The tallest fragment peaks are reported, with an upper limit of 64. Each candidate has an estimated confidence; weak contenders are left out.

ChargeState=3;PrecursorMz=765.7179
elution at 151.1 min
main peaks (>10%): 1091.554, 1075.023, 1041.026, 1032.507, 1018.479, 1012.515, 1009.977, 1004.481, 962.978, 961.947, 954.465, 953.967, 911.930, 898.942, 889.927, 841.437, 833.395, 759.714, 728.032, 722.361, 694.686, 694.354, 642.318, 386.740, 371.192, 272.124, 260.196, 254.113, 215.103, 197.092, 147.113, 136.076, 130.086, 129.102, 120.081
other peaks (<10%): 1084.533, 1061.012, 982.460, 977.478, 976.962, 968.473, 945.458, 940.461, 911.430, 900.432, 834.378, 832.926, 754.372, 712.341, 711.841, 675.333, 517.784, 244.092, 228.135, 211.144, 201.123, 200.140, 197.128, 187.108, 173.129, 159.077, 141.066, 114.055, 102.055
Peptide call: [Acetyl]-ATGVQDFNRTEFDRLNEIK
Match probability: 0.99
Modified residues: acetylation on the N-terminus
Elemental formula: C99H155N29O34
Monoisotopic mass: 2294.1291 Da
Intensity explained: 79%
Backbone bonds with an ion: 11 of 18
Source protein: GRAM domain-containing protein 4 (GRAMD4, Q6IC98)
Position in protein: 63-81
Protein's organism: Homo sapiens
Residues whose order the peaks leave open: F7-E11, F12-D13, R14-N16
Marked peaks: {"147.11": "y(1)", "260.20": "y(2)", "386.74": "y(6)²⁺", "517.78": "y(8)²⁺", "841.44": "y(13)²⁺", "898.94": "y(14)²⁺", "962.98": "y(15)²⁺", "1012.52": "y(16)²⁺", "1041.03": "y(17)²⁺", "694.35": "y(17)³⁺", "1091.55": "y(18)²⁺", "728.03": "y(18)³⁺", "114.06": "b(1)", "215.10": "b(2)", "272.12": "b(3)", "371.19": "b(4)", "953.97": "b(16)²⁺", "1018.48": "b(17)²⁺", "1075.02": "b(18)²⁺", "129.10": "y(1)-H2O", "130.09": "y(1)-NH3", "832.93": "y(13)-NH3²⁺", "954.47": "y(15)-NH3²⁺", "1032.51": "y(17)-NH3²⁺", "197.09": "b(2)-H2O", "254.11": "b(3)-H2O", "1009.98": "b(17)-NH3²⁺", "187.11": "a(2)", "759.71": "precursor-H2O³⁺", "141.07": "internal TG-H2O", "159.08": "internal TG", "200.14": "internal VQ-CO", "228.14": "internal VQ", "244.09": "internal QD", "102.06": "imm E", "120.08": "imm F", "694.69": "y(17)³⁺ iso1"}

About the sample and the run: The biological source of the sample is Homo sapiens. Ion dissociation was performed by HCD.